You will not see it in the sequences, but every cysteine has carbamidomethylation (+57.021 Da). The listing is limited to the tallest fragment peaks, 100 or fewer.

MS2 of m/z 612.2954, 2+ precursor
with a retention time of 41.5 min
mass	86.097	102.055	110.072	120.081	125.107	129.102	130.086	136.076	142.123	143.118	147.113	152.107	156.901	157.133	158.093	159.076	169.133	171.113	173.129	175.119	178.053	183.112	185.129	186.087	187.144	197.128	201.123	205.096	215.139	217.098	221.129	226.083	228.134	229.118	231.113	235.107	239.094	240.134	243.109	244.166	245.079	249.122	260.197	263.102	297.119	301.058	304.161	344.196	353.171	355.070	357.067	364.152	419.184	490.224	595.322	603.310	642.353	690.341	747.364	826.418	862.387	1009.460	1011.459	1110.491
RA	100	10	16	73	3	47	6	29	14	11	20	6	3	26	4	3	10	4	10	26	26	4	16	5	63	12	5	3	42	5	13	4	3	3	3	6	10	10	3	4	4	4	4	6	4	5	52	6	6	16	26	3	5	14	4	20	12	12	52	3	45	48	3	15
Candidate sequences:
* LTFDGSIADER - 0.90
Mods: none; Monoisotopic mass: 1222.5830 Da; Cleavages seen: 9 of 10; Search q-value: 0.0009; Observed mass: 1222.576 Da
Annotated peaks: 86.097 = imm. L/I | 120.081 = imm. F | 187.144 = a(2) | 747.364 = y(7) | 304.161 = y(2) | 1009.460 = y(9) | 862.387 = y(8) | 215.139 = b(2) | 157.133 = internal IA-CO | 175.119 = y(1) | 603.310 = y(5) | 185.129 = internal IA | 490.224 = y(4) | 221.129 = internal TF-CO | 197.128 = b(2)-H2O | 690.341 = y(6) | 102.055 = imm. E | 173.129 = internal SI-CO | 235.107 = internal FD-CO | 263.102 = internal FD | 344.196 = b(3)-H2O | 201.123 = internal SI | 419.184 = y(3) | 249.122 = internal TF | 183.112 = internal SI-H2O | 245.079 = internal DE | 158.093 = y(1)-NH3 | 364.152 = internal TFD | 231.113 = internal TF-H2O

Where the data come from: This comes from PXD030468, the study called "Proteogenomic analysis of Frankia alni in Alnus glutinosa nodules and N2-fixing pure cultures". The sample was taken from Frankia alni. Sample conditions: strain: ACN14a. Proteins were subjected to digestion with trypsin. MS instrument: Q Exactive HF.